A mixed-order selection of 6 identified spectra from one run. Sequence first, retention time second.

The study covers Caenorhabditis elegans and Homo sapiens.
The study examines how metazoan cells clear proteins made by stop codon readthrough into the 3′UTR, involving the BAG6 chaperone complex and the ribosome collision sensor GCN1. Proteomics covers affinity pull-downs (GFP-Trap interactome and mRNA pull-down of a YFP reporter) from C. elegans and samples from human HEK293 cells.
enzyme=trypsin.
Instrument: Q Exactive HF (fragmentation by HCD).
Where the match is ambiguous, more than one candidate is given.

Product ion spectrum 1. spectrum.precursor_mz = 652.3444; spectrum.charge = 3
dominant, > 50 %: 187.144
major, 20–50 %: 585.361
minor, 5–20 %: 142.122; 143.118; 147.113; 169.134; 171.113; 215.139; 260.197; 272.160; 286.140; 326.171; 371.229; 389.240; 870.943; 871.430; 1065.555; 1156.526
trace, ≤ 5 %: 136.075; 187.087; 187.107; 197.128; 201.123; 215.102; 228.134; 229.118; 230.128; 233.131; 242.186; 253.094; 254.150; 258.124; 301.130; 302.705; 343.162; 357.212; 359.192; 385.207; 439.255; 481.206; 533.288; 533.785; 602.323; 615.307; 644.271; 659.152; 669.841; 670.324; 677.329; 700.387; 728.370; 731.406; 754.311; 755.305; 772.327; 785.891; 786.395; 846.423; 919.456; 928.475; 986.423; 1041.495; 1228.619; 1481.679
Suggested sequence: TLGIDVQYHDLDPVELK (prob. 99%)
Identified fragments:
147.113  y1
260.197  y2
389.240  y3
585.361  y5
700.387  y6
1065.555  y9
533.288  y9 2+
1228.619  y10
728.370  y12 2+
785.891  y13 2+
870.943  y15 2+
215.139  b2
272.160  b3
242.186  y2-H2O
371.229  y3-H2O
669.841  y11-H2O 2+
670.324  y11-NH3 2+
197.128  b2-H2O
254.150  b3-H2O
187.144  a2
143.118  internal LG-CO
171.113  internal LG
187.107  internal DV-CO
201.123  internal ID-CO
215.102  internal DV
228.134  internal VQ
229.118  internal ID
253.094  internal HD
286.140  internal GID
301.130  internal YH
326.171  internal LDP
343.162  internal DVQ
385.207  internal GIDV
439.255  internal PVEL
481.206  internal HDLD
136.075  imm Y
533.785  y9 2+ iso1
786.395  y13 2+ iso1
RT (min): 135.3

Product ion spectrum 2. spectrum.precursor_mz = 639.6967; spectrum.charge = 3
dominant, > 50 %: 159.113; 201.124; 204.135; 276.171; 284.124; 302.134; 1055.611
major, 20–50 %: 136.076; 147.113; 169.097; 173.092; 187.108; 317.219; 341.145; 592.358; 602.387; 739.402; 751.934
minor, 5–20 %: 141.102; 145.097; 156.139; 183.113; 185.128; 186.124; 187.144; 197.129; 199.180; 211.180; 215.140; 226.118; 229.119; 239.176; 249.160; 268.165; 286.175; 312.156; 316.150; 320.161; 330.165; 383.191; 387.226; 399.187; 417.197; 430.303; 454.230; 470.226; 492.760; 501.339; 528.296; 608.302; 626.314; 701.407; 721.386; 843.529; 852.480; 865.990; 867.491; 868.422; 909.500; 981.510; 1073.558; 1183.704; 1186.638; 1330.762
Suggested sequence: VSDITAFKPDQITALIGK (prob. 99%)
Identified fragments:
147.113  y1
204.135  y2
317.219  y3
159.113  y3 2+
430.303  y4
501.339  y5
602.387  y6
843.529  y8
1055.611  y10
1183.704  y11
592.358  y11 2+
1330.762  y12
701.407  y13 2+
751.934  y14 2+
865.990  y16 2+
909.500  y17 2+
187.108  b2
302.134  b3
186.124  y2-H2O
169.097  b2-H2O
284.124  b3-H2O
145.097  internal TA-CO
173.092  internal TA
185.128  internal AL
187.144  internal IT-CO
197.129  internal IT-H2O
201.124  internal DI-CO
215.140  internal IT
229.119  internal DI
268.165  internal ITA-H2O
276.171  internal FK
286.175  internal ITA
312.156  internal DIT-H2O
316.150  internal SDI
320.161  internal TAF
330.165  internal DIT
341.145  internal PDQ
417.197  internal SDIT
454.230  internal PDQI
626.314  internal PDQITA
RT (min): 141.1

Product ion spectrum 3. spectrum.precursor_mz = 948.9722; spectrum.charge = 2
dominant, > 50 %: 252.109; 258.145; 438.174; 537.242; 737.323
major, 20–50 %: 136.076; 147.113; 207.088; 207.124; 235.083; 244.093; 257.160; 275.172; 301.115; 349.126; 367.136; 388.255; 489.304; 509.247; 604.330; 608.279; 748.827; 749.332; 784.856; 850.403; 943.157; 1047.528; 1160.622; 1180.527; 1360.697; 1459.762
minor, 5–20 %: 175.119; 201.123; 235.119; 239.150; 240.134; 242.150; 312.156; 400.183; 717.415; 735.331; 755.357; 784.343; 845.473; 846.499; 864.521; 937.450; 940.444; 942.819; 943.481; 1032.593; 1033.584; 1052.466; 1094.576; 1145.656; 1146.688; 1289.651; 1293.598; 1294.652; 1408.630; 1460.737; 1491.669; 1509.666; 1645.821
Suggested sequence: HNDAVAELSDQLDTIQK (prob. 99%)
Identified fragments:
147.113  y1
275.172  y2
388.255  y3
489.304  y4
604.330  y5
717.415  y6
845.473  y7
1047.528  y9
1160.622  y10
1289.651  y11
1360.697  y12
1459.762  y13
1645.821  y15
252.109  b2
367.136  b3
438.174  b4
537.242  b5
608.279  b6
737.323  b7
850.403  b8
937.450  b9
1052.466  b10
1180.527  b11
1293.598  b12
1408.630  b13
1509.666  b14
257.160  y2-H2O
258.145  y2-NH3
943.481  y8-NH3
235.083  b2-NH3
349.126  b3-H2O
1491.669  b14-H2O
509.247  a5
940.444  p-NH3 2+
201.123  internal LS
242.150  internal QL
244.093  internal DQ
301.115  internal NDA
400.183  internal NDAV
RT (min): 109.8

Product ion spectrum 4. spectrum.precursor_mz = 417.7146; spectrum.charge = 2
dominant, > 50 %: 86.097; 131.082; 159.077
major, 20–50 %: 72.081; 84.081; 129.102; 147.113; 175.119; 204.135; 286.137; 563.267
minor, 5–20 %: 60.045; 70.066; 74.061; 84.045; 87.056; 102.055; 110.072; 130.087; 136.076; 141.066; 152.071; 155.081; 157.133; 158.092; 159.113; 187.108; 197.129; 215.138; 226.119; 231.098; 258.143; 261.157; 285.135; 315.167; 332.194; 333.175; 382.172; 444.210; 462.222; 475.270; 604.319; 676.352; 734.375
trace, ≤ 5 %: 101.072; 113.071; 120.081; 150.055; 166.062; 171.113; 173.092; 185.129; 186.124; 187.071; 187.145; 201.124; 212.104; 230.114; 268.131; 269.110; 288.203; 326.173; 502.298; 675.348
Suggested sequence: SALTEEGK (prob. 99%)
Identified fragments:
147.113  y1
204.135  y2
333.175  y3
462.222  y4
563.267  y5
676.352  y6
159.077  b2
129.102  y1-H2O
130.087  y1-NH3
186.124  y2-H2O
187.108  y2-NH3
315.167  y3-H2O
444.210  y4-H2O
141.066  b2-H2O
60.045  a1
131.082  a2
157.133  internal AL-CO
185.129  internal AL
187.071  internal EG
187.145  internal LT-CO
197.129  internal LT-H2O
215.138  internal LT
231.098  internal TE
74.061  imm T
84.045  imm E-H2O
84.081  imm K-NH3
86.097  imm L/I
102.055  imm E
RT (min): 17.1

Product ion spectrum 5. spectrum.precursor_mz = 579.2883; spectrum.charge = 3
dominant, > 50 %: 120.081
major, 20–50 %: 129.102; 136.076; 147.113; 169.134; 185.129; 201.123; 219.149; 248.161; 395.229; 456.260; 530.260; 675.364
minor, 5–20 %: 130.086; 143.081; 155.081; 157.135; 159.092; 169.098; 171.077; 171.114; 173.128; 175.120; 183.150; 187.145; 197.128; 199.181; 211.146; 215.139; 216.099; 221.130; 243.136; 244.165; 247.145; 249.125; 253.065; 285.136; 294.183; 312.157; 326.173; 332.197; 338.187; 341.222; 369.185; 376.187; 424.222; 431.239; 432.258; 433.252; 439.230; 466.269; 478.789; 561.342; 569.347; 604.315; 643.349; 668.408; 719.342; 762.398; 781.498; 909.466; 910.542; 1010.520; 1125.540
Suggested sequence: AAQSGPVDTFSPFHFK (prob. 99%)
Identified fragments:
147.113  y1
294.183  y2
431.239  y3
675.364  y5
338.187  y5 2+
762.398  y6
909.466  y7
1010.520  y8
1125.540  y9
143.081  b2
129.102  y1-H2O
130.086  y1-NH3
312.157  internal PVD
120.081  imm F
RT (min): 119.8

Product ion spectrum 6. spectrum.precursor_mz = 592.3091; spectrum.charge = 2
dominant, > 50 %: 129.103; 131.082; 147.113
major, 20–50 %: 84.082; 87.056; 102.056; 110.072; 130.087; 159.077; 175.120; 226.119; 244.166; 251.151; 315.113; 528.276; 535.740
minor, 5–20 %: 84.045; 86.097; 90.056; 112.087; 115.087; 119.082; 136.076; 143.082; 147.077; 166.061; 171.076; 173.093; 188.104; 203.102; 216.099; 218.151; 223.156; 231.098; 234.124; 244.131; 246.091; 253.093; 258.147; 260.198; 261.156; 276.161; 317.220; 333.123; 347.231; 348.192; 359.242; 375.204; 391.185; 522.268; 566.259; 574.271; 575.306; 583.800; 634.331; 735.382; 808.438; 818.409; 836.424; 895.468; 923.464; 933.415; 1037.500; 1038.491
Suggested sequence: RLSYNTTSNK (prob. 99%)
Identified fragments:
147.113  y1
261.156  y2
348.192  y3
634.331  b5
735.382  b6
836.424  b7
923.464  b8
1037.500  b9
129.103  y1-H2O
130.087  y1-NH3
244.131  y2-NH3
818.409  b7-H2O
895.468  a8
583.800  p-NH3 2+
84.082  imm K-NH3
86.097  imm L/I
87.056  imm N
112.087  imm R-NH3
136.076  imm Y
RT (min): 15.6